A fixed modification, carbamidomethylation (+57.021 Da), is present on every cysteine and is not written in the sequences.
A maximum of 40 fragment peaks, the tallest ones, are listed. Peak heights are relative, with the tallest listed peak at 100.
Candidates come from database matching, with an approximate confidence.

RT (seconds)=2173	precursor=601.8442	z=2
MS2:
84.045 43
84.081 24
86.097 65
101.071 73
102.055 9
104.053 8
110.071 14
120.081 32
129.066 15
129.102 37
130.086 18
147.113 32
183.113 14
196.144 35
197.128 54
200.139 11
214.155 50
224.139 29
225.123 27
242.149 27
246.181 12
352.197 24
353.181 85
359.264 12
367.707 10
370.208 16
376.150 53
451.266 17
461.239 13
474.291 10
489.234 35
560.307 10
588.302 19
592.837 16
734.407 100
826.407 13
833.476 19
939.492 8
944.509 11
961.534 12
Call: QLQVPYDLVK [99%]
Calculated mass: 1201.6707 Da
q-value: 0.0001
Source protein: Pyridoxal 5'-phosphate synthase subunit PdxS (pdxS, C7GBJ9)
Residues: 192-201
Protein's organism: Roseburia intestinalis
Neutral mass: 1201.674 Da
Residues whose order the peaks leave open: Q1-L2, P5-Y6
Matched peaks:
734.407: y6
353.181: b3-NH3
101.071: a1
86.097: imm. L/I
197.128: int VP
376.150: int PYD
214.155: a2
84.045: imm. Q-NH3
129.102: y1-H2O
489.234: int PYDL
147.113: y1
224.139: b2-H2O
242.149: b2
225.123: b2-NH3
84.081: imm. K-NH3
352.197: b3-H2O
833.476: y7
588.302: int PYDLV
130.086: y1-NH3
451.266: b4-H2O
370.208: b3
592.837: precursor-H2O++
826.407: b7-H2O
359.264: y3
246.181: y2
961.534: y8
944.509: y8-NH3
474.291: y4
367.707: y6++
939.492: b8-H2O

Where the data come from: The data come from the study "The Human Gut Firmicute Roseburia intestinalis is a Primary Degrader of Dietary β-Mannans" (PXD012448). Biological source: Roseburia intestinalis L1-82. Protein cleavage by trypsin. Run on Q Exactive, fragmented with HCD.